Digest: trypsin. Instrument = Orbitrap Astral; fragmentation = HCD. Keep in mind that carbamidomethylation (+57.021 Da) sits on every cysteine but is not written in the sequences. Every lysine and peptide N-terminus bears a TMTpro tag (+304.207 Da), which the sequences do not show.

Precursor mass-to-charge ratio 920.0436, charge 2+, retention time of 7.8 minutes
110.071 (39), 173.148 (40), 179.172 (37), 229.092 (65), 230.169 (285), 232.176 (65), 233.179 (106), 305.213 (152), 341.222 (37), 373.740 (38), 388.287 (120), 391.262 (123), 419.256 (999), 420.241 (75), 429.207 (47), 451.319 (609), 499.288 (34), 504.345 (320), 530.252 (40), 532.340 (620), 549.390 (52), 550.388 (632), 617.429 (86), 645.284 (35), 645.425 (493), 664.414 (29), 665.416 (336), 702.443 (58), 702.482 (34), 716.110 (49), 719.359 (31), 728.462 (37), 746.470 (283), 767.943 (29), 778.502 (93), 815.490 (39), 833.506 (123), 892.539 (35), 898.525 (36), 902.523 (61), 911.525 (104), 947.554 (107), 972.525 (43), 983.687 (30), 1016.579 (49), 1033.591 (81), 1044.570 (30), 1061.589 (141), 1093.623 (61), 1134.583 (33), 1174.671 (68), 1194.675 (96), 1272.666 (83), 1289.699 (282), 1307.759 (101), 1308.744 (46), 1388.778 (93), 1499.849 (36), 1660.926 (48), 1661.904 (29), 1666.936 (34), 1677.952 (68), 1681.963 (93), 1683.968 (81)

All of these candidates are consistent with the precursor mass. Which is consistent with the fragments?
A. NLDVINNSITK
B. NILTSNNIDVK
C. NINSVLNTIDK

B, peptide NILTSNNIDVK.

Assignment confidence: 99%
Ion assignments: 451.319 [y1+] | 550.388 [y2+] | 665.416 [y3+] | 778.502 [y4+] | 892.539 [y5+] | 1093.623 [y7+] | 1194.675 [y8+] | 1307.759 [y9+] | 419.256 [b1+] | 532.340 [b2+] | 645.425 [b3+] | 746.470 [b4+] | 833.506 [b5+] | 947.554 [b6+] | 1061.589 [b7+] | 1174.671 [b8+] | 1289.699 [b9+] | 1388.778 [b10+] | 728.462 [b4-H2O+] | 815.490 [b5-H2O+] | 1044.570 [b7-NH3+] | 1272.666 [b9-NH3+] | 391.262 [a1+] | 504.345 [a2+] | 617.429 [a3+] | 1033.591 [a7+] | 911.525 [precursor-NH3++] | 229.092 [int(NN)] | 429.207 [int(SNNI)] | 305.213 [intact tag]